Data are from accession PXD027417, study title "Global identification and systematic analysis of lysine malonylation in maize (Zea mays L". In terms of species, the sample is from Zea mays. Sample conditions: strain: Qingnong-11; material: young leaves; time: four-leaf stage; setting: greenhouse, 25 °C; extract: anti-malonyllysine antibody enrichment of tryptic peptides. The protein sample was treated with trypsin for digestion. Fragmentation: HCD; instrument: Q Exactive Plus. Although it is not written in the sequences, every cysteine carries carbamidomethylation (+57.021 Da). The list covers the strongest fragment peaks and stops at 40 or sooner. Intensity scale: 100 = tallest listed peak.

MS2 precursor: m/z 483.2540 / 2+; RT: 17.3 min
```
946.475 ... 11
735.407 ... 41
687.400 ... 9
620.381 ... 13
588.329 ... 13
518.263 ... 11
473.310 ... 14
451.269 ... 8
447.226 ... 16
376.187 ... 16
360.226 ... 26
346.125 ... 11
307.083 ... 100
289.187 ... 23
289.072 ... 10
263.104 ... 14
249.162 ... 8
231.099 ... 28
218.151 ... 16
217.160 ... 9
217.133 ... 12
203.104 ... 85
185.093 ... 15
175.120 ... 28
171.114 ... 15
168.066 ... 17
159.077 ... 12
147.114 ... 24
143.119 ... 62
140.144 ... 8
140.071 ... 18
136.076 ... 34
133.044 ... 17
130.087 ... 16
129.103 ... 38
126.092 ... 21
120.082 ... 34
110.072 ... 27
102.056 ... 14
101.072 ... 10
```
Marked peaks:
| m/z | ion |
|---|---|
| 147.11 | y1 |
| 218.15 | y2 |
| 289.19 | y3 |
| 360.23 | y4 |
| 473.31 | y5 |
| 620.38 | y6 |
| 735.41 | y7 |
| 231.10 | b2 |
| 346.13 | b3 |
| 129.10 | y1-H2O |
| 130.09 | y1-NH3 |
| 203.10 | a2 |
| 376.19 | DFL internal |
| 447.23 | DFLA internal |
| 102.06 | immonium E |
| 120.08 | immonium F |
Proposed sequence: TEDFLAAAK 0.99
Monoisotopic mass: 964.4866 Da
Precursor mass error: +7.1 ppm
Backbone bonds with an ion: 7 of 8
Observed mass: 964.493 Da
Order not fixed by the main ion series: T1-E2